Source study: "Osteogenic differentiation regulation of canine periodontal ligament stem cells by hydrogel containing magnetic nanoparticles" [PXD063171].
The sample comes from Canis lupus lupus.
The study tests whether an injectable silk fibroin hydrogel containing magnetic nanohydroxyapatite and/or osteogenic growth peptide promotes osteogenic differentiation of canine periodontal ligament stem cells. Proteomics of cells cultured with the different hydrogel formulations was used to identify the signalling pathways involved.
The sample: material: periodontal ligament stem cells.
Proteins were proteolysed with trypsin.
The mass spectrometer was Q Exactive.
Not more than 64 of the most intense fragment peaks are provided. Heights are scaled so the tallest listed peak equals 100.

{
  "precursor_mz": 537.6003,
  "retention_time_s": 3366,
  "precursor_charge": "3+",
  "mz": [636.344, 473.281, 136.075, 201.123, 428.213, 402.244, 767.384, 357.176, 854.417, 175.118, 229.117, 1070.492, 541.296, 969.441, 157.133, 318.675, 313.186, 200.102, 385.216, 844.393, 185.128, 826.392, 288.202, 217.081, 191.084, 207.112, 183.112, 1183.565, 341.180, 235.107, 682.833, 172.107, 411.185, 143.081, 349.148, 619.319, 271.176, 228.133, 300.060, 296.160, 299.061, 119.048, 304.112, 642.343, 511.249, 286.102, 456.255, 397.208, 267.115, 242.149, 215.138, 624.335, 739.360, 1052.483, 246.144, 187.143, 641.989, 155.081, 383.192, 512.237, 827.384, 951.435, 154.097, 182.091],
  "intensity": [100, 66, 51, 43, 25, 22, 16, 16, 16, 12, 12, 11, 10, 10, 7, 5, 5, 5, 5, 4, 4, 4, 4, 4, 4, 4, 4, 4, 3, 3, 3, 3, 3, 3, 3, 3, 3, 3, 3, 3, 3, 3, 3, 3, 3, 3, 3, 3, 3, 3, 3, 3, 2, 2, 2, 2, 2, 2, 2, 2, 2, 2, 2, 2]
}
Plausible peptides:
1. DLQALTDSMYANLR - 99%
Calculated mass: 1609.7770 Da; Precursor mass error: +1.3 ppm; Intensity explained: 91%; Protein match: Prostacyclin synthase (PTGIS, A0A8I3PJM8); Protein positions: 132-145
Fragment ions: 136.075 -> imm Y, 157.133 -> int(AL-CO), 172.107 -> int(QA-CO), 175.118 -> y1, 185.128 -> int(AL), 187.143 -> int(LT-CO), 200.102 -> int(QA), 201.123 -> a2, 207.112 -> int(YA-CO), 215.138 -> int(LT), 217.081 -> int(TD), 228.133 -> int(NL), 229.117 -> b2, 235.107 -> int(YA), 242.149 -> int(LQ), 271.176 -> y2-NH3, 286.102 -> int(TDS-H2O), 288.202 -> y2, 304.112 -> int(TDS), 313.186 -> int(LQA), 318.675 -> y5^2, 349.148 -> int(YAN), 357.176 -> b3, 385.216 -> y3-NH3, 402.244 -> y3, 411.185 -> b4-NH3, 428.213 -> b4, 456.255 -> y4-NH3, 473.281 -> y4, 541.296 -> b5, 619.319 -> y5-NH3, 624.335 -> b6-H2O, 636.344 -> y5, 642.343 -> b6, 682.833 -> y12-H2O^2, 739.360 -> b7-H2O, 767.384 -> y6, 826.392 -> b8-H2O, 844.393 -> b8, 854.417 -> y7, 951.435 -> y8-H2O, 969.441 -> y8, 1052.483 -> y9-H2O, 1070.492 -> y9, 1183.565 -> y10